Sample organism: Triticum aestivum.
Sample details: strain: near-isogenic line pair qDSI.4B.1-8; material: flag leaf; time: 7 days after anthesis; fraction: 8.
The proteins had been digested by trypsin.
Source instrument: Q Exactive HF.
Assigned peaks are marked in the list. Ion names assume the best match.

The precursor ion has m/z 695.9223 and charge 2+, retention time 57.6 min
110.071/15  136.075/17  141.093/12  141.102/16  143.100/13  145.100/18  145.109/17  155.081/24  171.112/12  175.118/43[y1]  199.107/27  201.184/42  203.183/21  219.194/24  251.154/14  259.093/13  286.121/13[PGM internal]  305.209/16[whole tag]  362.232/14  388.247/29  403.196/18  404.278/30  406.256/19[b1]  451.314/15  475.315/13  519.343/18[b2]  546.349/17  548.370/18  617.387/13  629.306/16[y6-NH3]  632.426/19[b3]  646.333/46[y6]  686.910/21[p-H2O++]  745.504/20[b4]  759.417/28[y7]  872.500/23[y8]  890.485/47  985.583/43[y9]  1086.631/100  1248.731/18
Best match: [iTRAQ8plex]-TLILPGMVSR (99%)
PTMs: an iTRAQ 8-plex tag on the N-terminus; Molecular formula: C55[13C]7H111N16[15N]O16S; Monoisotopic mass: 1389.8321 Da; Error: -1.4 ppm; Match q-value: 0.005; Stretches of unproven order: P5-S9